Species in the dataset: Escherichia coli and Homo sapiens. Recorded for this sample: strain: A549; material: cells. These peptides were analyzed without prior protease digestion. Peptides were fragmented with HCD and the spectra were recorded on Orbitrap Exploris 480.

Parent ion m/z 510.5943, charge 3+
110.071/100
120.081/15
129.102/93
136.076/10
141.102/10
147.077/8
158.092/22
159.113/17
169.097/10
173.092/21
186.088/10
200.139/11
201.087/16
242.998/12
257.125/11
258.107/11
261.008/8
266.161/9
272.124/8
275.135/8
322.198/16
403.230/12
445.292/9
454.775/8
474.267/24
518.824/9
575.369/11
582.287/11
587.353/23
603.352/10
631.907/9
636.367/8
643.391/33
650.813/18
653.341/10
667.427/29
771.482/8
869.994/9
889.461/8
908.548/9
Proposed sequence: NAEYHQSILAKQQ
ID confidence: 99%
Lower-ranked matches: none
Molecular formula: C66H104N20O22 | Calculated mass: 1528.7634 Da | Mass error: -1.5 ppm | Matched intensity: 35% | Bond coverage: 6 of 12 | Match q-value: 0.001 | Protein: Programmed cell death 6-interacting protein (PDCD6IP, Q8WUM4) | Location: 255-267 | Residues the ladder does not order: N1-A2, E3-I8
Fragment matches:
110.071/100 [immonium H]
120.081/15 [n/a]
129.102/93 [n/a]
136.076/10 [immonium Y]
141.102/10 [n/a]
147.077/8 [y1]
158.092/22 [a2]
159.113/17 [n/a]
169.097/10 [n/a]
173.092/21 [n/a]
186.088/10 [b2]
200.139/11 [n/a]
201.087/16 [n/a]
242.998/12 [n/a]
257.125/11 [y2-H2O]
258.107/11 [y2-NH3]
261.008/8 [n/a]
266.161/9 [n/a]
272.124/8 [n/a]
275.135/8 [y2]
322.198/16 [n/a]
403.230/12 [y3]
445.292/9 [n/a]
454.775/8 [n/a]
474.267/24 [y4]
518.824/9 [n/a]
575.369/11 [n/a]
582.287/11 [n/a]
587.353/23 [y5]
603.352/10 [n/a]
631.907/9 [n/a]
636.367/8 [n/a]
643.391/33 [n/a]
650.813/18 [n/a]
653.341/10 [n/a]
667.427/29 [n/a]
771.482/8 [n/a]
869.994/9 [n/a]
889.461/8 [n/a]
908.548/9 [n/a]